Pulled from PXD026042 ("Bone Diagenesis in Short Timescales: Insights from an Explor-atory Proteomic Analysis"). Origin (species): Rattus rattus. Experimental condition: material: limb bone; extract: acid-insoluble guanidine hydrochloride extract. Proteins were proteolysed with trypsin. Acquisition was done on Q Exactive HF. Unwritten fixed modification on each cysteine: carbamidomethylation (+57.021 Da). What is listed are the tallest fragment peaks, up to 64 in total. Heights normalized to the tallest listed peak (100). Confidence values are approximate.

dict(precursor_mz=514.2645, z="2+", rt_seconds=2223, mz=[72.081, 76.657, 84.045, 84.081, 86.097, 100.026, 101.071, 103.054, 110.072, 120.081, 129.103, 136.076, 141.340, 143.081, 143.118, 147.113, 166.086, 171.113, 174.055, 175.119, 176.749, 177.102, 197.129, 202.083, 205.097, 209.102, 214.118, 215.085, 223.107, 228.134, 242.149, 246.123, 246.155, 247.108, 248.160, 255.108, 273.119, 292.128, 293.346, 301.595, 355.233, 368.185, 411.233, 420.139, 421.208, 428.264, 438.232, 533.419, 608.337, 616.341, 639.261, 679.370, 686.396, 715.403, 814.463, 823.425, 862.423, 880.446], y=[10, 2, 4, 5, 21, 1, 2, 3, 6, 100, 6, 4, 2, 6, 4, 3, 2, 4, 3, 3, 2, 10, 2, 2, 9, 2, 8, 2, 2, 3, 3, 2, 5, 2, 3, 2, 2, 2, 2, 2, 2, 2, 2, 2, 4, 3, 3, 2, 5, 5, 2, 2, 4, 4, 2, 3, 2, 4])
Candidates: {"FGGSAGLW(+3.99)TK": 0.75, "something unlisted": 0.25}
Measured neutral mass: 1026.514 Da
Ions assigned:
y1: 147.113
y2: 248.160
y3: 438.232
y5: 608.337
y6: 679.370
y8: 823.425
y9: 880.446
b2: 205.097
y1-H2O: 129.103
y3-NH3: 421.208
y9-H2O: 862.423
a2: 177.102
int(GL-CO): 143.118
int(GL): 171.113
int(GGS): 202.083
int(AGL): 242.149
int(GGSA): 273.119
int(W(+3.99)T): 292.128
imm. K-NH3: 84.081
imm. L/I: 86.097
imm. F: 120.081